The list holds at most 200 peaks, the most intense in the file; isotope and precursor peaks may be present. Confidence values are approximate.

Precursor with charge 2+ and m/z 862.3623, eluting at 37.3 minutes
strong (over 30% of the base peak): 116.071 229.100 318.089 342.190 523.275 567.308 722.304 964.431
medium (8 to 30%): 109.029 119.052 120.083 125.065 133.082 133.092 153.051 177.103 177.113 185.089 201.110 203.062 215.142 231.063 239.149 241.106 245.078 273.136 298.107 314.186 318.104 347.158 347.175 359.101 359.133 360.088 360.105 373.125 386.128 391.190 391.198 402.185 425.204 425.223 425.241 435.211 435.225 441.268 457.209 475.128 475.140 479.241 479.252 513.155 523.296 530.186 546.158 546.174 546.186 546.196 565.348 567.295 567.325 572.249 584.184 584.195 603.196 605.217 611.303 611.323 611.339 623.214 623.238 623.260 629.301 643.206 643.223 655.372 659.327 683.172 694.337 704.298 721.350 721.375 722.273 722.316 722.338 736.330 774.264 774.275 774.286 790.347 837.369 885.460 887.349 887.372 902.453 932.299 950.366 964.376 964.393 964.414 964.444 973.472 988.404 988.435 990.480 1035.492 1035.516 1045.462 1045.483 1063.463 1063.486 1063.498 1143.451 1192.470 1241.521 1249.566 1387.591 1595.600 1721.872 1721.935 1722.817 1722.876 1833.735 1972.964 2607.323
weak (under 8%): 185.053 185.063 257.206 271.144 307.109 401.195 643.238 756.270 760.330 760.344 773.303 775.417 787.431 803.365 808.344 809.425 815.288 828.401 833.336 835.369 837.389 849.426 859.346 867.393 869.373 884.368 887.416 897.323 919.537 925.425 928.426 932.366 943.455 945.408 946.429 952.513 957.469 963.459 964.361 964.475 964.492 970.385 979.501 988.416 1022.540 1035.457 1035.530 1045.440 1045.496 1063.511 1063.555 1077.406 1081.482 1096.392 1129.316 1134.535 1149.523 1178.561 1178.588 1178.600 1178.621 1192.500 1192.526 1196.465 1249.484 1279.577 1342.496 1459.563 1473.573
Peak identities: [(116.071, "y1 +P"), (215.142, "y2 +V"), (736.330, "y7"), (837.369, "y8 +T"), (1081.482, "y10 +MI"), (1178.561, "y11 +P"), (1249.566, "y12 +A"), (231.063, "b2 +DD"), (360.105, "b3 +E"), (475.128, "b4 +D"), (546.174, "b5 +A"), (643.223, "b6 +P"), (774.264, "b7 +M"), (887.349, "b8 +I"), (988.404, "b9 +T"), (1045.440, "b10 +G"), (1192.470, "b11 +F"), (1063.486, "y10-18"), (756.270, "b7-18"), (970.385, "b9-18"), (203.062, "a2"), (859.346, "a8"), (120.083, "imm F")]
Sequence: DDEDAPMITGFSDDVP [confident, 99%]
Mods: none
Chemical formula: C72H106N16O31S
Calculated mass: 1722.6931 Da
Mass error: +9.8 ppm
Share of listed intensity explained: 16%
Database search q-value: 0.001
From protein: Sortilin-related receptor (SORL1, Q92673)
Residues: 2195-2210

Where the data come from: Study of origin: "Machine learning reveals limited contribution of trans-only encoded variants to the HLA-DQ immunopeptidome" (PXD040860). The sample originates from Homo sapiens. Conditions of this sample: run type: fraction series; strain: IHW09075; material: HLA-homozygous B lymphoblastoid cells; medium: RPMI with 15% fetal bovine serum and sodium pyruvate; extract: HLA-DQ-bound peptides (SPVL3 antibody affinity eluate); fraction: RP-HPLC fraction 23. No digest: the peptides were measured without adding a protease. Tandem mass spectra were obtained on TripleTOF 5600.